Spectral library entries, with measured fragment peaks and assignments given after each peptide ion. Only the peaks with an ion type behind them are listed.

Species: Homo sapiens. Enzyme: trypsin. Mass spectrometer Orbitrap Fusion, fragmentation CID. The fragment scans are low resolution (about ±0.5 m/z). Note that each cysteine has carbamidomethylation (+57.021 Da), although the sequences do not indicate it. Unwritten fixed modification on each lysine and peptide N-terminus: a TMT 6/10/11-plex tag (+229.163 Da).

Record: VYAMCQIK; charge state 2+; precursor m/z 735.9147
1143.32 / 33 <y7 13C>, 1142.22 / 100 <y7>, 1095.39 / 49 <b7>
983.23 / 13 <b6 13C>, 982.21 / 39 <b6>, 980.28 / 22 <y6 13C>
979.27 / 54 <y6>, 909.29 / 11 <y5 13C>, 908.31 / 64 <y5>
854.26 / 15 <b5>, 777.33 / 44 <y4>, 759.22 / 8 <y4-H2O>
727.14 / 84 <p-H2O²⁺>, 695.42 / 15 <b4 13C>, 694.25 / 43 <b4>
617.44 / 29 <y3>, 600.22 / 10 <y3-NH3>, 599.37 / 8 <y3-H2O>
563.37 / 61 <b3>, 546.13 / 8 <b3-NH3>, 535.21 / 12 <a3>
493.37 / 9 <b2 13C>, 492.25 / 43 <b2>, 490.28 / 9 <y2 13C>
489.26 / 30 <y2>, 464.18 / 8 <a2>, 377.22 / 9 <y1 13C>
376.26 / 74 <y1>, 329.21 / 35 <b1>, 301.18 / 29 <a1>
Assignment confidence: 99%

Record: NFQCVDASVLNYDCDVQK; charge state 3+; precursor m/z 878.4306
1383.50 / 23 <y9>, 1364.49 / 23 <b10 13C>, 1363.56 / 35 <b10>
1271.34 / 15 <y8 13C>, 1270.33 / 41 <y8>, 1251.28 / 21 <b9 13C>
1250.28 / 46 <b9>, 1157.19 / 12 <y7 13C>, 1156.20 / 36 <y7>
1151.29 / 22 <b8>, 1065.48 / 71 <b16²⁺>, 1064.16 / 38 <b7>
993.17 / 77 <y6 or b6>, 861.06 / 39 <b5-NH3 or y5-NH3>, 820.58 / 95 <y12²⁺ or b12²⁺>
780.31 / 12 <b4 13C>, 779.25 / 36 <b4>, 718.28 / 25 <y4>
692.12 / 17 <y9²⁺>, 616.86 / 100 <b9-H2O²⁺>, 504.34 / 64 <y2>
376.28 / 52 <y1>
Assignment confidence: 99%

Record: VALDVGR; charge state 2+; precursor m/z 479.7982
784.47 / 7 <b6>, 629.54 / 15 <b4 13C>, 628.40 / 100 <b4>
400.46 / 17 <b2>, 331.25 / 82 <y3>, 329.31 / 4 <b1>
314.18 / 3 <y3-NH3>, 175.14 / 8 <y1>, 158.12 / 2 <y1-NH3>
Assignment confidence: 90%